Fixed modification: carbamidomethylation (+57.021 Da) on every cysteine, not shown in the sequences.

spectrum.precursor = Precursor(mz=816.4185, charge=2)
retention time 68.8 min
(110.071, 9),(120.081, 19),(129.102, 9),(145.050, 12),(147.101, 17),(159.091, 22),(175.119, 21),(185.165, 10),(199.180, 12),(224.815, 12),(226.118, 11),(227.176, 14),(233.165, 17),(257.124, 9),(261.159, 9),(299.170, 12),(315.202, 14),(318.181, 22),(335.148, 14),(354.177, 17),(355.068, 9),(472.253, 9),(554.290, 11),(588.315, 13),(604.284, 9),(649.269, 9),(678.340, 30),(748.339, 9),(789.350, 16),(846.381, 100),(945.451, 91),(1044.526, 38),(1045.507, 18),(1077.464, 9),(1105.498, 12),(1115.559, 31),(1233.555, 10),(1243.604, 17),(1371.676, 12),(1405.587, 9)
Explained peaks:
175.119,y1
604.284,y8
846.381,y12
945.451,y13
1044.526,y14
1115.559,y15
1243.604,y17
1371.676,y19
261.159,b2
318.181,b3
588.315,b7
233.165,a2
257.124,int GAGA
299.170,int GAAV
120.081,Imm-F
Best candidate: LFGAGAAVVGGGAGGSGGGGR
Estimated probability: 0.99
Modified residues: none; Formula: C68H110N24O23; Calculated monoisotopic mass: 1630.8176 Da; Mass error: +3.0 ppm; Bonds covered: 9 of 20; Source protein: EF-hand domain-containing protein (CHLRE_07g313850v5, A0A2K3DIJ7); Precursor neutral mass: 1630.822 Da; Residues whose order the peaks leave open: L1-F2, G5-A6, G10-A13, G14-G20

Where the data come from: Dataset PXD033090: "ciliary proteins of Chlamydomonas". The sample was sourced from Chlamydomonas reinhardtii. Digestion: trypsin. These are HCD spectra acquired on Q Exactive HF.